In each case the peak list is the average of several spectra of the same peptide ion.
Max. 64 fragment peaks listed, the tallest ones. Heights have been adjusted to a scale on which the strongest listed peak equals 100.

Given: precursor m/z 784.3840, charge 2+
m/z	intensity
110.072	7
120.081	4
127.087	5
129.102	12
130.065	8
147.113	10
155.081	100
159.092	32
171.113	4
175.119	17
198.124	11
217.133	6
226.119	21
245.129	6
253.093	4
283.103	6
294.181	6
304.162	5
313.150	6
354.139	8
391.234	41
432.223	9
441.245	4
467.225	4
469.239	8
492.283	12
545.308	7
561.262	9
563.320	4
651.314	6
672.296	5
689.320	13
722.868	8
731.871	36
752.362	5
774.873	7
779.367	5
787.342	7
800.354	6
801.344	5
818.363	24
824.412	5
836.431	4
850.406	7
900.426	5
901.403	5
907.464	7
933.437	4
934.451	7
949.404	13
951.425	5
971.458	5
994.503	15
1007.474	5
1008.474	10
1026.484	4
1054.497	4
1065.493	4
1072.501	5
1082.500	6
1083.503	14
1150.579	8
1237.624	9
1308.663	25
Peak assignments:
- 120.081: immonium F
- 129.102: y1-H2O
- 147.113: y1
- 294.181: y2
- 391.234: y3
- 492.283: y4
- 545.308: y5-H2O
- 563.320: y5
- 836.431: y7
- 907.464: y8
- 994.503: y9
- 1237.624: y12
- 1308.663: y13
Peptide call: (cam)-AMASGVSAC(cam)LATPFK
Estimated confidence: 70%
Competing matches: AM(cam)ASGVSAC(cam)LATPFK 30%
Protein match: 3-oxoacyl-[acyl-carrier-protein] synthase 1 (fabB, P0A953) | Protein positions: 137-151 | Taxon: Escherichia coli

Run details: The sample was obtained from Escherichia coli. These are HCD spectra.